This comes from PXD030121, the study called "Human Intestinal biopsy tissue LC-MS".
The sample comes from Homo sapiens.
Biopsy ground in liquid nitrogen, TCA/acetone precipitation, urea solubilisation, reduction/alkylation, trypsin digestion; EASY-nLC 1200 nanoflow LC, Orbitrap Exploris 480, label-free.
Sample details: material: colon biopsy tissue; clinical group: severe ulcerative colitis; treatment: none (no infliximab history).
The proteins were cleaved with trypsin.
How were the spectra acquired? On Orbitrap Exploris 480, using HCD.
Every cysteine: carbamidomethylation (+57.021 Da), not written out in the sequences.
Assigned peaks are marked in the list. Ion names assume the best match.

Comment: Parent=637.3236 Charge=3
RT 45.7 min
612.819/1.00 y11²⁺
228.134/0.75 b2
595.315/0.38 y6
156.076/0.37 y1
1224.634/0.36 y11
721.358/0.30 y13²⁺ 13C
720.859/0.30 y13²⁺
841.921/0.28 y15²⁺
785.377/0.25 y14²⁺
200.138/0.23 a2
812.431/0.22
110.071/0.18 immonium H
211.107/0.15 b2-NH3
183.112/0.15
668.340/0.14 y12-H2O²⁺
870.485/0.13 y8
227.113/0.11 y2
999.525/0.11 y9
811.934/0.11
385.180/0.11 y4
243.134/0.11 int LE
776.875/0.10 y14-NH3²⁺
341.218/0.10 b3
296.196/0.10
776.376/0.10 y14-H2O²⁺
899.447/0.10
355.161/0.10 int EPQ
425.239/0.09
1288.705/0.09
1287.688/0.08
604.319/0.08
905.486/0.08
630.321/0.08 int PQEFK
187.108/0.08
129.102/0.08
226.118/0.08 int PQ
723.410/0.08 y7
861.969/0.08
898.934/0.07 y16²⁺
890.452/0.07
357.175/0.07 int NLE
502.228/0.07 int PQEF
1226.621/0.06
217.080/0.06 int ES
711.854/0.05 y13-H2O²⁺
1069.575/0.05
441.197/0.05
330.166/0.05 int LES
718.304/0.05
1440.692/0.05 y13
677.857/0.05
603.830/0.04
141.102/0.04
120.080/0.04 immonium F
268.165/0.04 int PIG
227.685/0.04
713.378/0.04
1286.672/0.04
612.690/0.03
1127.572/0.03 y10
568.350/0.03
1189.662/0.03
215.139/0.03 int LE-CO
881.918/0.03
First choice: INLESEPQEFKPIGTAH (confident)
Chemical formula: C85H132N22O28; Calculated mass: 1908.9581 Da; Precursor mass error: -4.8 ppm; Bond coverage: 13 of 16; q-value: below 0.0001; Measured neutral mass: 1908.949 Da; Cleavage: one end was not made by the enzyme; Stretches of unproven order: S5-E6, P12-I13, G14-T15